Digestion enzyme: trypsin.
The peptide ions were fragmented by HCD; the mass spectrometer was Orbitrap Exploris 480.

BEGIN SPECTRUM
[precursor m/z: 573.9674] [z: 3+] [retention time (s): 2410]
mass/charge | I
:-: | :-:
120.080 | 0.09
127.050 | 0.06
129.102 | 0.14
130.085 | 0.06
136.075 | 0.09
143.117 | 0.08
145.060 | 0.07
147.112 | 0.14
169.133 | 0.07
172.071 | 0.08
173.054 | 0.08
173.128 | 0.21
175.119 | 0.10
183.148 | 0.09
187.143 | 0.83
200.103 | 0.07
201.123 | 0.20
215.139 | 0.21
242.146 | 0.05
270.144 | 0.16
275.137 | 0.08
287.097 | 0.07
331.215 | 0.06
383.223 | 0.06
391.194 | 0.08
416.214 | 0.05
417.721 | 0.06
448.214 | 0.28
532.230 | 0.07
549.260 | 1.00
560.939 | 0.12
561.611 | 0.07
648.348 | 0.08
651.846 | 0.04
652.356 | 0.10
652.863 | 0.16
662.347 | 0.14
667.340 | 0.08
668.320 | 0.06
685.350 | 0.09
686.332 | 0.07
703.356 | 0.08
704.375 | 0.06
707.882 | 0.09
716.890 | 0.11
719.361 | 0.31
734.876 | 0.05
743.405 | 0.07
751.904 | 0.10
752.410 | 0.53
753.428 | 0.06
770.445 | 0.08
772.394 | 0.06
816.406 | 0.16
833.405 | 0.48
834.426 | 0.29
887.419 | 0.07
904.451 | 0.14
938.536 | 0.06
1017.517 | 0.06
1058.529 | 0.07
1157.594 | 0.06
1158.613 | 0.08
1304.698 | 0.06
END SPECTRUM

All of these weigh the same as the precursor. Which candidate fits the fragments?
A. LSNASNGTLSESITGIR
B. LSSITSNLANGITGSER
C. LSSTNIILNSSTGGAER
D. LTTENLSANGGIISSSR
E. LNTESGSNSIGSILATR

Pick B, LSSITSNLANGITGSER. Matched b and y ions: 3 for A, 13 for B, 2 for C, 3 for D and 1 for E.

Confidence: 99%
Ions assigned: {"int GS-18": 127.05, "int GS": 145.06, "int NG": 172.07, "a2": 173.13, "y1": 175.12, "int IT-28": 187.14, "b2": 201.12, "int IT": 215.14, "b3-18": 270.14, "y5(2+)": 275.14, "b4-18": 383.22, "y3": 391.19, "int ITSN": 416.21, "y4": 448.21, "y5-17": 532.23, "y5": 549.26, "y6": 662.35, "b7-18": 685.35, "b7-17": 686.33, "b7": 703.36, "y14-18(2+)": 707.88, "y7": 719.36, "y8": 833.41, "y9-17": 887.42, "y9": 904.45, "y10": 1017.52, "b11": 1058.53}